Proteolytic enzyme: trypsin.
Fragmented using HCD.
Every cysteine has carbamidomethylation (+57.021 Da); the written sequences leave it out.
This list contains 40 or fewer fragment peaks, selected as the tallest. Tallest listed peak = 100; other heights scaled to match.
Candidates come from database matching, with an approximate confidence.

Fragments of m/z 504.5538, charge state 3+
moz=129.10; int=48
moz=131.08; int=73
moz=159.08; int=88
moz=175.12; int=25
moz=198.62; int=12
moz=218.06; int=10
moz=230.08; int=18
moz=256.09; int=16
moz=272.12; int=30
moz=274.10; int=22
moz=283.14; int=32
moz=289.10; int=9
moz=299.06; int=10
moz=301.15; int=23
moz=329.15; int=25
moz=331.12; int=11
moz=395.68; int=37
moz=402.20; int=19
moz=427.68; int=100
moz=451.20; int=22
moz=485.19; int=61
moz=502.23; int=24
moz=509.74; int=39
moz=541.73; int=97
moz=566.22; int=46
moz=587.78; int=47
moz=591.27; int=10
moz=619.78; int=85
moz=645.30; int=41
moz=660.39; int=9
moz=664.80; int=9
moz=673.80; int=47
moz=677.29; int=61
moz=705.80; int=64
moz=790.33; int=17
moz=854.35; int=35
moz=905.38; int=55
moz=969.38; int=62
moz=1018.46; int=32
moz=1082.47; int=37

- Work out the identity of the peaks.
  131.08 (a2) | 159.08 (b2) | 175.12 (y1) | 230.08 (internal GDG) | 256.09 (b3-H2O) | 272.12 (internal DGV) | 274.10 (b3) | 329.15 (internal GDGV) | 331.12 (b4) | 395.68 (y6-CH4SO 2+) | 427.68 (y6 2+) | 451.20 (y3) | 485.19 (y7 2+) | 502.23 (y4-CH4SO) | 509.74 (y8-CH4SO 2+) | 541.73 (y8 2+) | 566.22 (y4) | 587.78 (y10-CH4SO 2+) | 591.27 (y9 2+) | 619.78 (y10 2+) | 645.30 (y11-CH4SO 2+) | 673.80 (y12-CH4SO 2+) | 677.29 (y11 2+) | 705.80 (y12 2+) | 854.35 (y6) | 905.38 (y7-CH4SO) | 969.38 (y7) | 1018.46 (y8-CH4SO) | 1082.47 (y8)

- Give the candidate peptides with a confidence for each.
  {"TGDGVIDCKDM(+15.99)ER": "firm"}